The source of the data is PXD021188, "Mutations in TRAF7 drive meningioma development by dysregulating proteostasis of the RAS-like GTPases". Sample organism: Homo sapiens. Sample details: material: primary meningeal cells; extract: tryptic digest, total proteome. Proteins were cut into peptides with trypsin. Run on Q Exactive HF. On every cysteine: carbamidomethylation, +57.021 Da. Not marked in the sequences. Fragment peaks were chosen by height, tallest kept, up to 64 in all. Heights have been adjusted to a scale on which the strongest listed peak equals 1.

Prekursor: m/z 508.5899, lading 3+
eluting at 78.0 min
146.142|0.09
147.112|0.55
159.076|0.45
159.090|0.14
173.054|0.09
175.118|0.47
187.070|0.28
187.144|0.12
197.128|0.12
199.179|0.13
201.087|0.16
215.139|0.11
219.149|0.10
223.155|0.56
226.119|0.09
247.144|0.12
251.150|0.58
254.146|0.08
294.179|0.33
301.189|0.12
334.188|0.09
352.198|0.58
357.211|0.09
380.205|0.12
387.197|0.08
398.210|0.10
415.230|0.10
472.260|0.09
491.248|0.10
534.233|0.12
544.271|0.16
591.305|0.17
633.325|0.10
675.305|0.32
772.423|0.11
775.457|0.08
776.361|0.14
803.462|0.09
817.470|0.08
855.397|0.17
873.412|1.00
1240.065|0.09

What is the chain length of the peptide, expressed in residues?
Residues: 14.

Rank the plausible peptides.
* GETIHIPTMENGPK (99%)

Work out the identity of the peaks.
* 873.41 = y8
* 352.20 = internal-TIH
* 251.15 = internal-IH
* 223.16 = internal-IH-28
* 147.11 = y1
* 159.08 = a2
* 675.31 = y6
* 187.07 = b2
* 855.40 = y8-18
* 544.27 = y5
* 776.36 = y7
* 187.14 = internal-TI-28
* 301.19 = y3
* 197.13 = internal-TI-18
* 215.14 = internal-TI
* 633.33 = b6-18
* 415.23 = y4
* 334.19 = internal-TIH-18

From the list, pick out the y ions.
y1, y3, y4, y5, y6, y7 and y8.

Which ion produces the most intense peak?
m/z 873.412 = y8; the last 8 residues (PTMENGPK), charge 1+.

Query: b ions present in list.
b2.

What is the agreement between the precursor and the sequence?
Against the calculated m/z of 508.5889, the error is +1.9 ppm.